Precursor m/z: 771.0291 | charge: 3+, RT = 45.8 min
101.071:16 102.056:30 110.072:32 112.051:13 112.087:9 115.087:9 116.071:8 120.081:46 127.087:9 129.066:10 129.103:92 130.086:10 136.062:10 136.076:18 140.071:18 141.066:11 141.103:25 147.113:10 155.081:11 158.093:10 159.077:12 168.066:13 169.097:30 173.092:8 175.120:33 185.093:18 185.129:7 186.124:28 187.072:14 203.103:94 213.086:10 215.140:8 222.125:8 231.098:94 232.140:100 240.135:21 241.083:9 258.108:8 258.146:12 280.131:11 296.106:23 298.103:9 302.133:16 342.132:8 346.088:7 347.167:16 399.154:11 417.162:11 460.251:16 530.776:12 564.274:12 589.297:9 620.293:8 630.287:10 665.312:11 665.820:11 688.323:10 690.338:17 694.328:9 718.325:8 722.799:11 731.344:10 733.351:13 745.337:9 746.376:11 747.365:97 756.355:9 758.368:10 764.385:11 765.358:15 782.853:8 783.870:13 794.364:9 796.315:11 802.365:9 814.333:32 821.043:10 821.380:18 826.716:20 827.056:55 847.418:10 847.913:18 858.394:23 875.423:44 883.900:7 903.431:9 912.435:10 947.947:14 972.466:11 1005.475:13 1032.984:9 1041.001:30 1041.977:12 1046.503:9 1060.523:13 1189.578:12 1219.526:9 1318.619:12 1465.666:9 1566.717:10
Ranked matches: {"TEADAEKTFEEK[+57.0215]QGTEIDGR": 0.90}
PTMs: carbamidomethylation on K12 | Theoretical neutral mass: 2310.0612 Da | Share of listed intensity explained: 55% | Bond coverage: 18 of 19 | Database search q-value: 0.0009 | Stretches of unproven order: T1-E2
Explained peaks:
| m/z | ion |
|---|---|
| 232.140 | y2 |
| 747.365 | y7 |
| 203.103 | a2 |
| 231.098 | b2 |
| 120.081 | immonium F |
| 875.423 | y8 |
| 175.120 | y1 |
| 102.056 | immonium E |
| 1041.001 | y18 2+ |
| 858.394 | y8-NH3 |
| 240.135 | internal EK-H2O |
| 847.913 | y14 2+ |
| 690.338 | y6 |
| 302.133 | b3 |
| 101.071 | immonium Q |
| 347.167 | y3 |
| 460.251 | y4 |
| 765.358 | precursor-NH3 3+ |
| 947.947 | y16 2+ |
| 187.072 | internal AD |
| 783.870 | y13 2+ |
| 1060.523 | y9 |
| 1005.475 | y17 2+ |
| 733.351 | y12 2+ |
| 530.776 | y9 2+ |
| 258.146 | internal EK |
| 159.077 | internal GT |
| 1189.578 | y10 |
| 1318.619 | y11 |
| 141.066 | internal GT-H2O |
| 417.162 | b4 |
| 399.154 | b4-H2O |
| 213.086 | b2-H2O |
| 912.435 | y15 2+ |
| 158.093 | y1-NH3 |
| 1566.717 | y13 |
| 802.365 | b14-H2O 2+ |
| 1465.666 | y12 |
| 745.337 | b7 |
| 112.087 | immonium R-NH3 |
| 903.431 | y15-H2O 2+ |
| 589.297 | y5 |
| 694.328 | y18 3+ |
| 258.108 | internal ADA |
| 782.853 | b13 2+ |

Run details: The study's record names Escherichia coli and Homo sapiens. Protein digestion was performed with trypsin. Fragmentation | HCD.